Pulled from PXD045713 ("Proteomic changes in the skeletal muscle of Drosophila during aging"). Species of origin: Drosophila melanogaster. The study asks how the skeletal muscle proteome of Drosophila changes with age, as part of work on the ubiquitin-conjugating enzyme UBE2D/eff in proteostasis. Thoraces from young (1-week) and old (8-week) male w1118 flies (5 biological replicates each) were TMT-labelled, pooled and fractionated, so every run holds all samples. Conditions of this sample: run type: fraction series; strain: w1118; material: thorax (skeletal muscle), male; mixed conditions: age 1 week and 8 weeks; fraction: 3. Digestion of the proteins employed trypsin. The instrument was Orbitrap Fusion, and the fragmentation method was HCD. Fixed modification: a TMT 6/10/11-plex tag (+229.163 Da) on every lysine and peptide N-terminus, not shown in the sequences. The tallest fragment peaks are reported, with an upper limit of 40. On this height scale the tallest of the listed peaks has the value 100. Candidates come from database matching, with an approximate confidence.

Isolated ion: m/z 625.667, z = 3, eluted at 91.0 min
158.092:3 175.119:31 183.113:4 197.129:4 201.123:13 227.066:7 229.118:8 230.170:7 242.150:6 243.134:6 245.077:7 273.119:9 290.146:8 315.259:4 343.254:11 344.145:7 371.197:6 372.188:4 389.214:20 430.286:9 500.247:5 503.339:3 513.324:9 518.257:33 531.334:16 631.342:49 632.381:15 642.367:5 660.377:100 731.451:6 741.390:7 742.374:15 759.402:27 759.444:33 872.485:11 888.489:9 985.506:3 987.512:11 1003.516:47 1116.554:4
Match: LSTEVEDLQLEVDR, 99%
Intensity explained: 98%
Bond coverage: 13 of 13
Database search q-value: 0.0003
Residues the ladder does not order: none
Peak annotations:
mz,ion
158.092,y1-NH3
175.119,y1
201.123,int. EV-CO
227.066,int. ED-H2O
229.118,int. EV
230.170,cleaved tag
242.150,int. LQ
243.134,int. LE
245.077,int. ED
273.119,y2-NH3
290.146,y2
315.259,a1
343.254,b1
344.145,int. VED
372.188,y3-NH3
389.214,y3
430.286,b2
500.247,y4-H2O
503.339,a3
513.324,b3-H2O
518.257,y4
531.334,b3
631.342,y5
632.381,a4
642.367,b4-H2O
660.377,b4
731.451,a5
741.390,y6-H2O
742.374,y6-NH3
759.402,y6
759.444,b5
872.485,y7
888.489,b6
985.506,b7-H2O
987.512,y8
1003.516,b7
1116.554,y9